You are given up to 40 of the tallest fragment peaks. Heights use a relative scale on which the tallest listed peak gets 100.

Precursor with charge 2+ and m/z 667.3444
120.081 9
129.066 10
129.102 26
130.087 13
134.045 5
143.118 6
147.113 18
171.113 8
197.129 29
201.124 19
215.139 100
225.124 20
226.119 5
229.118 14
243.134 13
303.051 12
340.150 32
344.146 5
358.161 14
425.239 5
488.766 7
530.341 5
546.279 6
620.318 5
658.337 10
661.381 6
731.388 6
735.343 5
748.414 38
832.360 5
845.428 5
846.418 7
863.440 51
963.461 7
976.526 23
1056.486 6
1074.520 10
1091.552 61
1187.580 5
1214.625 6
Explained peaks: 147.113: y1 | 530.341: y4 | 661.381: y5 | 748.414: y6 | 863.440: y7 | 976.526: y8 | 488.766: y8++ | 1091.552: y9 | 546.279: y9++ | 243.134: b2 | 358.161: b3 | 1187.580: b10 | 129.102: y1-H2O | 130.087: y1-NH3 | 731.388: y6-NH3 | 845.428: y7-H2O | 846.418: y7-NH3 | 1074.520: y9-NH3 | 225.124: b2-H2O | 340.150: b3-H2O | 1056.486: b9-H2O | 215.139: a2 | 658.337: prec-H2O++ | 201.124: ID-CO internal | 229.118: ID internal | 344.146: DLD internal
Matches:
* EIDLDSMRNLK: firm, 99%
PTMs: none | Theoretical neutral mass: 1332.6708 Da | Precursor error: +2.6 ppm | Bond coverage: 7 of 10 | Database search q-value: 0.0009 | Protein: Keratin, type I cytoskeletal 18 (KRT18, P05783) | Species: Homo sapiens | Observed mass: 1332.674 Da | Order taken from the database: E1-I2, R8-L10

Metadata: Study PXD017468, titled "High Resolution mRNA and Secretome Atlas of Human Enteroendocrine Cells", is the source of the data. The sample under study is from Homo sapiens. Experimental condition: material: organoid conditioned medium; treatment: forskolin; dose: 10 µM; time: 24 h secretion after 5 days differentiation; extract: 10 kDa filtrate, endogenous peptides. Proteolysis: trypsin. Peptides were fragmented with HCD and the spectra were recorded on Q Exactive HF.